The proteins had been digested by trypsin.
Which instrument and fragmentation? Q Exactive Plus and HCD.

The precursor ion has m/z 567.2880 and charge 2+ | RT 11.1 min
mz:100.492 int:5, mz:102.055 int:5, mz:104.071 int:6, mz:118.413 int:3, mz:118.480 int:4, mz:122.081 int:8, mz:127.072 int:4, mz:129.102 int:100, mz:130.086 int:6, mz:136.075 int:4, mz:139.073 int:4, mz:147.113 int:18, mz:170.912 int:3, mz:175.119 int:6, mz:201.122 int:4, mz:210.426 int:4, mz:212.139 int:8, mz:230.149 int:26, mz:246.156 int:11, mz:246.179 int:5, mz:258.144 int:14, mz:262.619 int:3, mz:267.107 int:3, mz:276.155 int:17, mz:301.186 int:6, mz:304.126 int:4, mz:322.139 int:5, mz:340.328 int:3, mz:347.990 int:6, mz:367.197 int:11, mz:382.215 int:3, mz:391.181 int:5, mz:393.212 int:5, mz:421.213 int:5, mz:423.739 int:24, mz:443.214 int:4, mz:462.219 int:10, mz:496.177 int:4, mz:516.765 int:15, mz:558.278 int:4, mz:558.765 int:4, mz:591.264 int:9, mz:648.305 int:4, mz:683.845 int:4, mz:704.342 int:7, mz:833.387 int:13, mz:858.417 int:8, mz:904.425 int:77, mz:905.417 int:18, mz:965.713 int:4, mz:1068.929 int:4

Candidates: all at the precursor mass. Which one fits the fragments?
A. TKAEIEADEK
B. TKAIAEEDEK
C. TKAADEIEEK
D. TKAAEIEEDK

A fits best.

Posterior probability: 0.99
Ion assignments: 102.06 -> imm E, 129.10 -> y1-H2O, 130.09 -> y1-NH3, 147.11 -> y1, 212.14 -> b2-H2O, 230.15 -> b2, 258.14 -> y2-H2O, 276.16 -> y2, 301.19 -> b3, 391.18 -> y3, 443.21 -> internal-AEIE, 462.22 -> y4, 516.77 -> y9^2, 558.28 -> prec-H2O^2, 591.26 -> y5, 704.34 -> y6, 833.39 -> y7, 858.42 -> b8, 904.43 -> y8